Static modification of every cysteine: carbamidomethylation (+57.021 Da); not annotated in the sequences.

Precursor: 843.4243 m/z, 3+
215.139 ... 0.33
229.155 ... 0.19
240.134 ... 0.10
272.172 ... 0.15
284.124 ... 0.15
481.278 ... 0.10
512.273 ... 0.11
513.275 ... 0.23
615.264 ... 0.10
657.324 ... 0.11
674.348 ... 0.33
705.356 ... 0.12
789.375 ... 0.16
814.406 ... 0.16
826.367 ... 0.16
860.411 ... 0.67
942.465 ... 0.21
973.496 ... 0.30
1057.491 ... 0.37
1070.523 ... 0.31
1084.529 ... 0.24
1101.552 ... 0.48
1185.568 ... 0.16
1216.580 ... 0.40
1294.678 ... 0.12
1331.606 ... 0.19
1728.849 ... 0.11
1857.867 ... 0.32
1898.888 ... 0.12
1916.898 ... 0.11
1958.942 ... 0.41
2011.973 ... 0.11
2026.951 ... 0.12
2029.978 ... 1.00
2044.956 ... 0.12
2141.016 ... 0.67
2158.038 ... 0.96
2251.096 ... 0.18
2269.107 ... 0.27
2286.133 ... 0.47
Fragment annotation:
- y_5, 674.348
- y_6 +D, 789.375
- y_7 +A, 860.411
- y_8 +I, 973.496
- y_9 +Q, 1101.552
- y_10 +D, 1216.580
- y_11 +D, 1331.606
- y_14 +RQL, 1728.849
- y_16 +TE, 1958.942
- y_17 +A, 2029.978
- y_18 +Q, 2158.038
- y_19 +K, 2286.133
- b_19, 2269.107
- y_5-NH3, 657.324
- y_9-NH3, 1084.529
- y_17-H2O, 2011.973
- y_18-NH3, 2141.016
- b_4-H2O, 481.278
- b_11-H2O, 1294.678
- b_12-H2O^2+, 705.356
- b_19-H2O, 2251.096
- a_2, 215.139
- int(RQLD), 513.275
Proposed peptide: ELKQATERQLDDQIADREEQL
Confidence: 99%
Runners-up: -
Elemental formula: C104H174N32O41
Calculated monoisotopic mass: 2527.2514 Da
Mass error: -0.1 ppm
Matched intensity: 73%
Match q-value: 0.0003
From protein: Pinin/SDK/MemA protein domain-containing protein (pnn-1, Q95ZQ5)
Protein's organism: Caenorhabditis elegans
Residues the ladder does not order: E1-L2, T6-E7, R8-L10, R17-E19, Q20-L21

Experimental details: The analysed material came from Caenorhabditis elegans. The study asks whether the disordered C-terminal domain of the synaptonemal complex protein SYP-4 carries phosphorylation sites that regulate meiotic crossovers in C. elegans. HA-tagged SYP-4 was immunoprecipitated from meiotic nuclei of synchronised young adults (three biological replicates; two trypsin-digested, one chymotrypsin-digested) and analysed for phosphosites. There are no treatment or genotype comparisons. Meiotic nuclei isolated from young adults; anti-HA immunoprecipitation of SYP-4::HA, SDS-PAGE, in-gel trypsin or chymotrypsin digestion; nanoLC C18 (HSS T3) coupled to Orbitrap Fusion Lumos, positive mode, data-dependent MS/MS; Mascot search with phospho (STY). Proteins were proteolysed with chymotrypsin.